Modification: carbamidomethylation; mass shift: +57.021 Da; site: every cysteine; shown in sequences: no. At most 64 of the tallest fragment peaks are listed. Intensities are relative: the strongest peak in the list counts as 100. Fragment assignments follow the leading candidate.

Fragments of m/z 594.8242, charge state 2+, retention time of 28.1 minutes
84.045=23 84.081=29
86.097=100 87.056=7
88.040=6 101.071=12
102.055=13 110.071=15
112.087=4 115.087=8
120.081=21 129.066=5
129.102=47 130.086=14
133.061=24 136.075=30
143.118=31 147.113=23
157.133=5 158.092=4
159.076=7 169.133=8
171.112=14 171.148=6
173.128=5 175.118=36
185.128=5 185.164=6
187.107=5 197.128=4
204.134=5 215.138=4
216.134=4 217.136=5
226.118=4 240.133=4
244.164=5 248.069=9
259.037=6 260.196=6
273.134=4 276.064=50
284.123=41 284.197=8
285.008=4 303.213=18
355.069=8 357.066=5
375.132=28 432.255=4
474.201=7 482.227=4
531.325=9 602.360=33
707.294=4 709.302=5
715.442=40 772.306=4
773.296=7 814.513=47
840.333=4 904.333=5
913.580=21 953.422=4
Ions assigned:
imm(E-H2O) 84.045
imm(K-NH3) 84.081
imm(L/I) 86.097
a1 88.040
imm(E) 102.055
imm(R-NH3) 112.087
int AV-CO 143.118
int LA-CO 157.133
y1-NH3 158.092
int AV 171.112
y1 175.118
int LA 185.128
a2 248.069
b2 276.064
int VLA 284.197
y2 303.213
b3 375.132
y3 432.255
b4 474.201
y4 531.325
y5 602.360
y6 715.442
y7 814.513
y8 913.580
Best match: DCVVLAVEKR - secure
Calculated monoisotopic mass: 1187.6332 Da
Precursor mass error: +0.5 ppm
Matched intensity: 58%
Cleavages seen: 8 of 9
Taxon: Phaeodactylum tricornutum
Measured neutral mass: 1187.634 Da
Order not fixed by the main ion series: D1-C2

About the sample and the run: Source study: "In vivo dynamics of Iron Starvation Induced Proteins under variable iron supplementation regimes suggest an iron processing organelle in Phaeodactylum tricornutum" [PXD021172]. Species: Phaeodactylum tricornutum. Sample details: material: cells. Cleavage enzyme: trypsin. Data acquired on Q Exactive Plus.